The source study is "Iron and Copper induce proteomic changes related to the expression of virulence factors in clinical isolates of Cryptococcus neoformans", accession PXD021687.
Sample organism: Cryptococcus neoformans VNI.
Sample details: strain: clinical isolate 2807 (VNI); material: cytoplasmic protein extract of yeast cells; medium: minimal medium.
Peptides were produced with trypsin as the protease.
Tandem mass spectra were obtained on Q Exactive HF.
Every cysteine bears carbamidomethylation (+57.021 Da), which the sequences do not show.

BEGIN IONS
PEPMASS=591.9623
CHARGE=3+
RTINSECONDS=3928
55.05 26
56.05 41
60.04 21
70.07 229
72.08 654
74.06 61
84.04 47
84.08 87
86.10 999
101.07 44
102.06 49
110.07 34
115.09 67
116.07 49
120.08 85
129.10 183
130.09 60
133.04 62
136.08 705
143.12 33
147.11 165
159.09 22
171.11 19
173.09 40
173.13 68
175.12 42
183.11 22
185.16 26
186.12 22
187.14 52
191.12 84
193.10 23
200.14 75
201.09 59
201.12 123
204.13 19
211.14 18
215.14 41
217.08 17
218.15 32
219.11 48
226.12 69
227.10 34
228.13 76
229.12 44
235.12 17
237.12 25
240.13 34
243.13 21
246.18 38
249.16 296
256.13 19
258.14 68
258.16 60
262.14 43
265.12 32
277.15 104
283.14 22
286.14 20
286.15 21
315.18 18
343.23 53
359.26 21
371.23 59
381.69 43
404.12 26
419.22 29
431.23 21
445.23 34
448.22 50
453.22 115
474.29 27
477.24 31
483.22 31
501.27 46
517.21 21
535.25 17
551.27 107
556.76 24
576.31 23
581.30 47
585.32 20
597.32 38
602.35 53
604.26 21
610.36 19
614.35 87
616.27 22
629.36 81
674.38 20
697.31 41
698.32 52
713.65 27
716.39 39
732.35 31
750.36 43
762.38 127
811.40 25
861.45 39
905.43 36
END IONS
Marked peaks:
72.08  Imm-V
74.06  y1++
84.04  Imm-E-H2O
84.08  Imm-K-NH3
86.10  Imm-L/I
101.07  Imm-Q
102.06  Imm-E
129.10  y1-H2O
130.09  y1-NH3
133.04  Imm-C(cam)
136.08  Imm-Y
147.11  y1
201.12  DI-CO internal
229.12  DI internal
235.12  b4-NH3++
237.12  YT-CO internal
240.13  KE-H2O internal
246.18  y2
258.14  KE internal
265.12  YT internal
343.23  a3
359.26  y3
371.23  b3
381.69  y6++
404.12  CQD internal
431.23  y7++
448.22  b7-H2O++
474.29  y4
517.21  CQDI internal
585.32  y5-NH3
602.35  y5
732.35  b6-H2O
750.36  b6
762.38  y6
861.45  y7
Best candidate: IKEDYTYVCQDIVK (secure, 99%)
Mods: only the fixed ones
Monoisotopic mass: 1772.8655 Da
Error: -0.2 ppm
Explained intensity: 57%
Neutral mass: 1772.865 Da
Order not shown by the fragments: I1-E3, D4-T6